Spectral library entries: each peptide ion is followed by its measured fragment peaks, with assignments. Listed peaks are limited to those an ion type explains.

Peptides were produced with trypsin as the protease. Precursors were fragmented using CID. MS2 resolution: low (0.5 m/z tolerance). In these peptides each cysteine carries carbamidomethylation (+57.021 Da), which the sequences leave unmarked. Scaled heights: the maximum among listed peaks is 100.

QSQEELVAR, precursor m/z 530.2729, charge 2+
587.32 | 100.0 = y5
458.34 | 81.8 = y4
716.41 | 74.4 = y6
345.30 | 73.7 = y3
844.45 | 69.5 = y7
246.21 | 67.8 = y2
698.32 | 58.8 = b6-NH3
585.19 | 46.4 = b5-NH3
797.33 | 28.8 = b7-NH3
584.23 | 25.5 = b5-H2O
327.19 | 25.0 = b3-NH3 or y3-H2O
455.22 | 22.8 = b4-H2O
697.37 | 21.0 = b6-H2O
198.06 | 19.3 = b2-H2O
175.09 | 17.2 = y1
796.44 | 16.7 = b7-H2O
827.37 | 15.3 = y7-NH3
826.44 | 13.7 = y7-H2O
602.30 | 12.5 = b5
588.22 | 11.9 = y5 13C
326.24 | 11.3 = b3-H2O
Posterior probability: 0.99

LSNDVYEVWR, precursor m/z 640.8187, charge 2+
752.43 | 100.0 = y5
753.43 | 24.7 = y5 13C
851.49 | 22.3 = y6
361.29 | 15.6 = y2
460.35 | 14.4 = y3
1080.58 | 13.0 = y8
511.28 | 10.0 = b5-H2O
966.50 | 9.9 = y7
430.28 | 8.8 = b4
1167.56 | 6.2 = y9
1081.57 | 5.8 = y8 13C
920.48 | 4.2 = b8
692.41 | 3.9 = b6
412.22 | 3.7 = b4-H2O
967.50 | 3.2 = y7 13C
1106.50 | 3.1 = b9
1168.56 | 2.7 = y9 13C
675.40 | 2.6 = b6-NH3
821.39 | 2.6 = b7
344.30 | 2.4 = y2-NH3
903.46 | 2.3 = b8-NH3
461.34 | 2.2 = y3 13C
362.38 | 1.9 = y2 13C
674.38 | 1.7 = b6-H2O
921.42 | 1.6 = b8 13C
201.17 | 1.4 = b2
803.41 | 1.4 = b7-H2O
Posterior probability: 0.99

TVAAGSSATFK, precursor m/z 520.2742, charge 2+
839.43 | 100.0 = y9
697.32 | 37.2 = y7
768.38 | 19.7 = y8
201.05 | 15.8 = b2
173.11 | 13.9 = a2
272.17 | 8.5 = b3
640.33 | 7.5 = y6
840.41 | 7.3 = y9 13C
343.26 | 6.4 = b4
553.28 | 3.9 = y5
698.28 | 3.5 = y7 13C
382.27 | 3.5 = b5-H2O
821.36 | 3.2 = y9-H2O
395.29 | 2.3 = y3
315.23 | 2.1 = a4
769.50 | 1.2 = y8 13C
Posterior probability: 0.99

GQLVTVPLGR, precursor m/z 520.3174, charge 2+
642.46 | 100.0 = y6
442.39 | 70.7 = y4
741.54 | 52.0 = y7
598.36 | 31.0 = b6
299.30 | 28.3 = b3
541.38 | 26.0 = y5
854.62 | 25.5 = y8
580.36 | 20.3 = b6-H2O
370.31 | 15.4 = a4
186.12 | 13.6 = b2
643.48 | 9.5 = y6 13C
427.88 | 6.3 = y8^2
742.54 | 6.3 = y7 13C
443.40 | 4.4 = y4 13C
855.64 | 3.4 = y8 13C
169.09 | 3.3 = b2-NH3
723.61 | 2.9 = y7-H2O
Posterior probability: 0.99